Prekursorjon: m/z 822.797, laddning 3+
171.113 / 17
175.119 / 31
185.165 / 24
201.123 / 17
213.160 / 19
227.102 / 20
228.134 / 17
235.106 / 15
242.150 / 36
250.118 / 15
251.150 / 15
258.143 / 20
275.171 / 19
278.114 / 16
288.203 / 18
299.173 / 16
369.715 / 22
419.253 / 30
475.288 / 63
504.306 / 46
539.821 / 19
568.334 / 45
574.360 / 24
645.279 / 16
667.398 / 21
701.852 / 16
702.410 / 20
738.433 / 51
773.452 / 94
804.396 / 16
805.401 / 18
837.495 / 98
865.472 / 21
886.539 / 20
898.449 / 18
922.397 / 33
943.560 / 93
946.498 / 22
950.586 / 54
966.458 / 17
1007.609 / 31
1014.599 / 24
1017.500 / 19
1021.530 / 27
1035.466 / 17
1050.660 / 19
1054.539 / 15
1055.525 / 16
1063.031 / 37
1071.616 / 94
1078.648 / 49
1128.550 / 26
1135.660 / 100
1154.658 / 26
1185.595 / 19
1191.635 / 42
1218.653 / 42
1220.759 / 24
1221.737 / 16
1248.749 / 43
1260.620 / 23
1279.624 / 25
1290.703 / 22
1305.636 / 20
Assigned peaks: y2 +QK 275.17 | y4 +SL 475.29 | y5 +V 574.36 | y6 +Q 702.41 | y7 +A 773.45 | y8 +I 886.54 | y9 +G 943.56 | y10 +A 1014.60 | y11 +G 1071.62 | y12 +M[Oxidation] 1218.65 | b6 667.40 | b7 +A 738.43 | b7(2+) 369.72 | b8 +V 837.50 | b8(2+) 419.25 | b9 +L 950.59 | b10 +G 1007.61 | b10(2+) 504.31 | b11 +A 1078.65 | b11(2+) 539.82 | b12 +G 1135.66 | b12(2+) 568.33 | b13 +L 1248.75 | y2-NH3 258.14 | y12-CH4SO 1154.66 | a13 1220.76 | internal VA 171.11 | internal VL-CO 185.17 | internal TV 201.12 | internal VL 213.16 | internal QV 228.13 | internal LQ 242.15 | internal AQV 299.17
Candidates, best first:
1) RPVNTVAVLGAGLM[Oxidation]GAGIAQVSLQK: 99%
Molecular formula: C107H188N32O32S
Backbone bonds with an ion: 17 of 24
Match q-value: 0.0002

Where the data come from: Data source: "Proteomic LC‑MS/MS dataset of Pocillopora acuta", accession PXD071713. This sample is of Pocillopora acuta origin. The sample: material: whole larvae (pool of 10); time: stage 4 settler. The sample was digested using trypsin. Setup: Q Exactive HF, HCD.